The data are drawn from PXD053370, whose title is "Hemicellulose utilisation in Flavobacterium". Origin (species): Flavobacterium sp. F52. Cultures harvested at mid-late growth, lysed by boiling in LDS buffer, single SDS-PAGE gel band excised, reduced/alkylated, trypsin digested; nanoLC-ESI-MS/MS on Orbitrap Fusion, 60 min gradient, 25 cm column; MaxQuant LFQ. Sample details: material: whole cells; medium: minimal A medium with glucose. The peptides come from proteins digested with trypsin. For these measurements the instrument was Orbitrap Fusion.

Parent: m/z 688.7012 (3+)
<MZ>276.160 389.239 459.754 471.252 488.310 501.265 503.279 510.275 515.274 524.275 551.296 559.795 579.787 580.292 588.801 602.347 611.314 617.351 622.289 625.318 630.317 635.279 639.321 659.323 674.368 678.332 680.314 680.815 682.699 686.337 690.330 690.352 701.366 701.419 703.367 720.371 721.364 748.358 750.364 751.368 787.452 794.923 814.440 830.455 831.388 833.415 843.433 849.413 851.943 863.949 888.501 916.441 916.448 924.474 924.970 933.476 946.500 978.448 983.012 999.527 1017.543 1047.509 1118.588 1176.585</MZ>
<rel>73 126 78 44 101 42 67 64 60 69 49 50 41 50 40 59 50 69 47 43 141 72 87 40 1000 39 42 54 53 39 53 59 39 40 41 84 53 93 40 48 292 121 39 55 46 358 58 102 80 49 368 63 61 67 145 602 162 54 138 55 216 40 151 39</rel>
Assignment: VVYNKDNITETLGEVLEK - secure
Modifications: none
Explained intensity: 73%
Bonds covered: 14 of 17
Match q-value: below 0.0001
Neutral mass: 2063.082 Da
Stretches of unproven order: K5-N7, E17-K18
Identified fragments: 674.368 is y6; 933.476 is y16^2; 888.501 is y8; 833.415 is b7; 787.452 is y7; 1017.543 is y9; 946.500 is b8; 1118.588 is y10; 924.970 is y16-NH3^2; 630.317 is b11-H2O^2; 983.012 is y17^2; 389.239 is y3; 794.923 is y14^2; 488.310 is y4; 639.321 is b11^2; 851.943 is y15^2; 276.160 is y2; 524.275 is b9^2; 617.351 is y5; 924.474 is y16-H2O^2; 515.274 is b9-H2O^2; 843.433 is y15-NH3^2; 999.527 is y9-H2O; 682.699 is p-H2O^3; 580.292 is b10-NH3^2; 559.795 is y10^2; 471.252 is KDNI internal; 579.787 is b10-H2O^2; 588.801 is b10^2; 1176.585 is b10; 701.366 is b6-H2O